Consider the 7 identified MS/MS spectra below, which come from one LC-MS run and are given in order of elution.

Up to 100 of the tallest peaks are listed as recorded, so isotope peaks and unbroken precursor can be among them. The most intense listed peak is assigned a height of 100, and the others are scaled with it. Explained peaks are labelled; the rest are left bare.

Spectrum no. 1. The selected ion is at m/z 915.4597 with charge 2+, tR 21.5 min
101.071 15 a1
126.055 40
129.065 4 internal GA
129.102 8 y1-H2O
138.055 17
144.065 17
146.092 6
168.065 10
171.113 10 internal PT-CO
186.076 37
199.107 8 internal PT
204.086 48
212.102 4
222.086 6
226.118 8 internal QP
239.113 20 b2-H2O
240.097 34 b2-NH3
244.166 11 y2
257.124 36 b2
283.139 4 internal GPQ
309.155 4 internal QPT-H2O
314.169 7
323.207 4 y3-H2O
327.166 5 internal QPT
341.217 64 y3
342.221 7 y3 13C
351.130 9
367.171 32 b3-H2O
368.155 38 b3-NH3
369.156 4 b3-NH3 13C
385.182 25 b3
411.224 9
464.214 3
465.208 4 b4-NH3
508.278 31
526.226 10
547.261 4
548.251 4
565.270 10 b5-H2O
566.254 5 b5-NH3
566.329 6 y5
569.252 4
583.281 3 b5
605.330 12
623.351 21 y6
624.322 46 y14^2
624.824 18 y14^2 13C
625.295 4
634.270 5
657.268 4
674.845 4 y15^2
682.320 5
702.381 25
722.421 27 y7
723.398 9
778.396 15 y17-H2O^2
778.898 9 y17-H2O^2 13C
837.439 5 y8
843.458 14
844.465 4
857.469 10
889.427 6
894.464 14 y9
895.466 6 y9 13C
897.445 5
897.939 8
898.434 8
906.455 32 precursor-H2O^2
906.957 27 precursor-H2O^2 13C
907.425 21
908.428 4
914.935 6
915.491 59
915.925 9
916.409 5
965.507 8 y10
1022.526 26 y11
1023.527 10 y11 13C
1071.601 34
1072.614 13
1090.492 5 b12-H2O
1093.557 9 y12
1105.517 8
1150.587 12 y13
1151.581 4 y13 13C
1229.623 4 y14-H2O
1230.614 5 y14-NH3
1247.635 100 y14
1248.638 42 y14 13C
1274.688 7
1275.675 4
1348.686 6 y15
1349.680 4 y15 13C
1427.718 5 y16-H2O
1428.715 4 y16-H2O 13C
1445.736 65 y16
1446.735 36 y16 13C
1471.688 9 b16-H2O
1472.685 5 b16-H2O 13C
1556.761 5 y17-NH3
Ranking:
1. QQQPTPGAGAGDVGPQPPK, 99%
From protein: Glutenin, high molecular weight subunit PW212 (LOC108253505, A0A1S4ELP8)

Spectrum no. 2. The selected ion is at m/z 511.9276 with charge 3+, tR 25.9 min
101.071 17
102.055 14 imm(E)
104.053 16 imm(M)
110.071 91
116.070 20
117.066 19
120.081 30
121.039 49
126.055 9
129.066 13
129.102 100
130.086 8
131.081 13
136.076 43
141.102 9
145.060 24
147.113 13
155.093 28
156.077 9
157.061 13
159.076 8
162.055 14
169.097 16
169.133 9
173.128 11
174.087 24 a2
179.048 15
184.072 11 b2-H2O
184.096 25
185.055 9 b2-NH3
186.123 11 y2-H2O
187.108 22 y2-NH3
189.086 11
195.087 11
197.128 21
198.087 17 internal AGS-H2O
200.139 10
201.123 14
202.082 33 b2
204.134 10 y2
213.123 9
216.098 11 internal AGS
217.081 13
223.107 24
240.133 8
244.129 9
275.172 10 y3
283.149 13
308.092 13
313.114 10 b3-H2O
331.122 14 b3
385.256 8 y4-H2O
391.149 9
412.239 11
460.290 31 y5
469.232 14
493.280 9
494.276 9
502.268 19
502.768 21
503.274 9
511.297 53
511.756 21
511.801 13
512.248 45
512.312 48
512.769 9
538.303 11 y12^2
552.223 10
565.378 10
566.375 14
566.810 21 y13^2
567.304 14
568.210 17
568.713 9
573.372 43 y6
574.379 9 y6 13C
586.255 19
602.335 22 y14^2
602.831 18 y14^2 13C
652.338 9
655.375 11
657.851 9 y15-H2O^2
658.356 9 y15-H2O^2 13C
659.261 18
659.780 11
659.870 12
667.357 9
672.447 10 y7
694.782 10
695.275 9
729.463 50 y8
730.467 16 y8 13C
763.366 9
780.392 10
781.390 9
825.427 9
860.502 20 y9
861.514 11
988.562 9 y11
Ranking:
1. NSEAGSGAMGVLGKAKG, 99%
From protein: Uncharacterized protein LOC103507921 isoform X2 (LOC103507921, A0A3Q0IVQ9)

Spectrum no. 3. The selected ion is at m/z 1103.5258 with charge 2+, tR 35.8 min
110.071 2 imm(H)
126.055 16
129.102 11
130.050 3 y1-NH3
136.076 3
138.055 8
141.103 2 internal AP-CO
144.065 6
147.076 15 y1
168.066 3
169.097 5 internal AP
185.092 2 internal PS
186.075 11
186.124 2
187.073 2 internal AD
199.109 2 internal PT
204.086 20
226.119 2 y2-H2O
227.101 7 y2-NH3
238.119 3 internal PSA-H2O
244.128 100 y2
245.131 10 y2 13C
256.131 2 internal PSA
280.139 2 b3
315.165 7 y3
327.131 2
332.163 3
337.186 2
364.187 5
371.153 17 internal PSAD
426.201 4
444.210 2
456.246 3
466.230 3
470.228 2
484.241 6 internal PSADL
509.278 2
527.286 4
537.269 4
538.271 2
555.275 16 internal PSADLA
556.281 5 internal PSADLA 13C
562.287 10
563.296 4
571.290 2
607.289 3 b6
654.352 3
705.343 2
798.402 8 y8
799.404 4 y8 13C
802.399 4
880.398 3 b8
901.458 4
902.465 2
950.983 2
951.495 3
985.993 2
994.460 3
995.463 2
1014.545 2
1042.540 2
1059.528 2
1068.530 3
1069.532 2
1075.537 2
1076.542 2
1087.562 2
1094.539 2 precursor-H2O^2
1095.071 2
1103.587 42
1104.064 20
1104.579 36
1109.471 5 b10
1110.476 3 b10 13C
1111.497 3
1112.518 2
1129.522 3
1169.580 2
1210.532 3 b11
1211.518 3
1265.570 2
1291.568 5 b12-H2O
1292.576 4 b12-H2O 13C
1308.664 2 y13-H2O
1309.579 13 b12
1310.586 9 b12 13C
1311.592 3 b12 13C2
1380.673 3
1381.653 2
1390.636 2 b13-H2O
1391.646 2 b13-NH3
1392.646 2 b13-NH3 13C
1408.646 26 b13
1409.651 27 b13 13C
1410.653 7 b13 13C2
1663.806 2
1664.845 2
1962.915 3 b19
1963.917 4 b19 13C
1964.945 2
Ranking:
1. AHAPTESWNDTVVPSADLAPQ, 99%
From protein: Small ribosomal subunit protein uS2 (Q0PXX8)

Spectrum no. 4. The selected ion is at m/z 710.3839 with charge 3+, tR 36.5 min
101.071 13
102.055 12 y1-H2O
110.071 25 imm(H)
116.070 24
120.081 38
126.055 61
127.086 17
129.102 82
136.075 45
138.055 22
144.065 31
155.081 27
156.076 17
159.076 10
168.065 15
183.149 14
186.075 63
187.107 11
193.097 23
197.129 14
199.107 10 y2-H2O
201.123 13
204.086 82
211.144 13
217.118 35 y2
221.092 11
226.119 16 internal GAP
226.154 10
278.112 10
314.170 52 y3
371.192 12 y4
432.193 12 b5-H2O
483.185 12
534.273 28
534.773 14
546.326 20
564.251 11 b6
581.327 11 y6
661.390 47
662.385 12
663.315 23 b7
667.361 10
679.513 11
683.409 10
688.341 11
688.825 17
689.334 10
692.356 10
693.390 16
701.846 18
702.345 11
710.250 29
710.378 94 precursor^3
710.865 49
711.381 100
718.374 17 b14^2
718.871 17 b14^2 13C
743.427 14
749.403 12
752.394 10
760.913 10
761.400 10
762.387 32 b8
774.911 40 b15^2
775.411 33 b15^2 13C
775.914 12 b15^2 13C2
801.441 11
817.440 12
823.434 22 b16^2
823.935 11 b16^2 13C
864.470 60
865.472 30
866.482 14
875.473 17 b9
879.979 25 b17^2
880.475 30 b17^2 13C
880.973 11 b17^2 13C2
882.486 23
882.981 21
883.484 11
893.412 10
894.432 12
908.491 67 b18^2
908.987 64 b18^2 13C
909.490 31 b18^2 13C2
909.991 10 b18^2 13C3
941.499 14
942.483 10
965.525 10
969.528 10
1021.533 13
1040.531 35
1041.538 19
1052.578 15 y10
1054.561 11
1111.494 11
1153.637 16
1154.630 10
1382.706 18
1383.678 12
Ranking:
1. SGAPHNVVITTSDRLPIGPPT, 99%
From protein: E3 SUMO-protein ligase RanBP2-like (LOC103510510, A0A3Q0IVQ6)

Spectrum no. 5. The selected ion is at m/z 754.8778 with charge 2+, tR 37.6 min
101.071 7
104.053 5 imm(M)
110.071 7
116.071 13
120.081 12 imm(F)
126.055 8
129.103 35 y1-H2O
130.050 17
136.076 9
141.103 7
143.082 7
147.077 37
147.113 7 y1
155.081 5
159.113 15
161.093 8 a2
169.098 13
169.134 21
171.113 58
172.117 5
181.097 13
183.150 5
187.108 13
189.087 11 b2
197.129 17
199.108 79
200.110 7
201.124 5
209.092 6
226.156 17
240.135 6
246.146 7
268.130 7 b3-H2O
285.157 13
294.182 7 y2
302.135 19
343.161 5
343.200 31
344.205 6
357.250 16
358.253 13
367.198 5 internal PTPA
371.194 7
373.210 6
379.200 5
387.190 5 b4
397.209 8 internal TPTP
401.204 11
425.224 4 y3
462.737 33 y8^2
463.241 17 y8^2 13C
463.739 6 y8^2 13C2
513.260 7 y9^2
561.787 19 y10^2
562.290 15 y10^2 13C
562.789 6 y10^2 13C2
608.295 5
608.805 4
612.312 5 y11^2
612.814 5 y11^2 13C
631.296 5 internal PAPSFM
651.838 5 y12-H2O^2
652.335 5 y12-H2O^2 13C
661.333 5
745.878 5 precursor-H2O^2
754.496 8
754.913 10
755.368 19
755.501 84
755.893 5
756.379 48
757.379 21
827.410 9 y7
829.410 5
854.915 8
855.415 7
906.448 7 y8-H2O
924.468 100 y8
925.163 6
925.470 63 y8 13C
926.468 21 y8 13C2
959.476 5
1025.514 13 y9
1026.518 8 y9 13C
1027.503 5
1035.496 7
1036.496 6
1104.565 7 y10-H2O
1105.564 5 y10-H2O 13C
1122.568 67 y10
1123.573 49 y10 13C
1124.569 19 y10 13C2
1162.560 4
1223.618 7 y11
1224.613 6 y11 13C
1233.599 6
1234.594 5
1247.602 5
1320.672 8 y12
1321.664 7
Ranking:
1. STPTPTPAPSFMFK, 99%
From protein: Nuclear pore complex protein Nup153 (LOC103516372, A0A3Q0J7Z5)

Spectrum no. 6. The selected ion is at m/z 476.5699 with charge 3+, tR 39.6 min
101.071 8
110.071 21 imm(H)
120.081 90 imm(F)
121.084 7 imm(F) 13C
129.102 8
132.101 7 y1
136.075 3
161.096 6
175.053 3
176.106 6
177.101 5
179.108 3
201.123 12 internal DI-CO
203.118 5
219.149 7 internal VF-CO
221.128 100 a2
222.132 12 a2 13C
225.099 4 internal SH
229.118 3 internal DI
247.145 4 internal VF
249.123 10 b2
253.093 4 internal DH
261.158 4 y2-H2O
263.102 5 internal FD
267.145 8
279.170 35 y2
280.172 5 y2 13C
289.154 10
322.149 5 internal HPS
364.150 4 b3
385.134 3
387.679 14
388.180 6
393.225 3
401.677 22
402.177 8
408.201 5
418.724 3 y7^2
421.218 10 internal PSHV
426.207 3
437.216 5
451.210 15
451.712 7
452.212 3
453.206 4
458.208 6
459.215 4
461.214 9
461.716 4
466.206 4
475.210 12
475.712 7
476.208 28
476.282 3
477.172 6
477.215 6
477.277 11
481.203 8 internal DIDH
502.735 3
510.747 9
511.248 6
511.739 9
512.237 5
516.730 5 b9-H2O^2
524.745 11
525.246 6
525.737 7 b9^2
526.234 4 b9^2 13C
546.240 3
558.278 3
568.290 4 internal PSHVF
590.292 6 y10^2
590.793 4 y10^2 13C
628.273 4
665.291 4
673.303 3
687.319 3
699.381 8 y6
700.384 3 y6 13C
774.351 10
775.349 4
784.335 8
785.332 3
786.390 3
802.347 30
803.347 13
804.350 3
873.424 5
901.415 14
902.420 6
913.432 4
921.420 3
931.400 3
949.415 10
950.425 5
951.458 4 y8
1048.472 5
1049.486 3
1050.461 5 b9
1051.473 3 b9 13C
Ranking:
1. TFDIDHPSHVFL, 99%
From protein: Uncharacterized protein LOC113469268 (LOC113469268, A0A3Q0J7F0)

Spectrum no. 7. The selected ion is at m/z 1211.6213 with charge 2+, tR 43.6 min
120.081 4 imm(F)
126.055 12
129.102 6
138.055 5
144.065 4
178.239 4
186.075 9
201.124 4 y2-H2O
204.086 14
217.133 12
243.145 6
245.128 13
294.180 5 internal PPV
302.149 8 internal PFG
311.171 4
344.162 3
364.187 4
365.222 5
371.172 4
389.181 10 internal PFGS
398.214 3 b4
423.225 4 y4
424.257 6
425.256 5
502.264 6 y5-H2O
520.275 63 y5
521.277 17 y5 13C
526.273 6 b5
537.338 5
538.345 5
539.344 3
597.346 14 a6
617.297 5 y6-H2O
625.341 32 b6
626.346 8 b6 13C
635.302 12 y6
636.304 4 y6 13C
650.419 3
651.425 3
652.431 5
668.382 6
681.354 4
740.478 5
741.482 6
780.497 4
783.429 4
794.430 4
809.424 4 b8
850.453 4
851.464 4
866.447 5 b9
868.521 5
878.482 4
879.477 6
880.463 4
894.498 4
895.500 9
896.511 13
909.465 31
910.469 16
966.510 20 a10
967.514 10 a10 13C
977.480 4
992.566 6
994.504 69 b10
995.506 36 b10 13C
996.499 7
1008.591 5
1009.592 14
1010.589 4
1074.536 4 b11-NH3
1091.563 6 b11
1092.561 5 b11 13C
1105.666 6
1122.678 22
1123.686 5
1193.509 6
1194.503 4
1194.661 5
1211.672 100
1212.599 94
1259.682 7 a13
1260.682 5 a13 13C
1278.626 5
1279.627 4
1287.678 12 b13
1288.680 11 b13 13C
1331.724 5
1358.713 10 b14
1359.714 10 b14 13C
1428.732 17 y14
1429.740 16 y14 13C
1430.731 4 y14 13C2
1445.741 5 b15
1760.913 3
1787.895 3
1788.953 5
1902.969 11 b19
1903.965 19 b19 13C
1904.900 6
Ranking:
1. GSPRQVPSGQPPVASTQLDPFGSL, 99%
From protein: Phosphatidylinositol-binding clathrin assembly protein LAP (LOC103516095, A0A1S3DCN5)

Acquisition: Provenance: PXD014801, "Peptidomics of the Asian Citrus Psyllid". Species: Diaphorina citri. Peptides extracted with phenol, chloroform/methanol or TCA/acetone methods, separated by centrifugal ultrafiltration, desalted, and analysed by high-resolution LC-MS/MS on an Orbitrap Fusion Lumos. Take into account that no protease digestion was applied to these peptides. Data were collected on Orbitrap Fusion Lumos.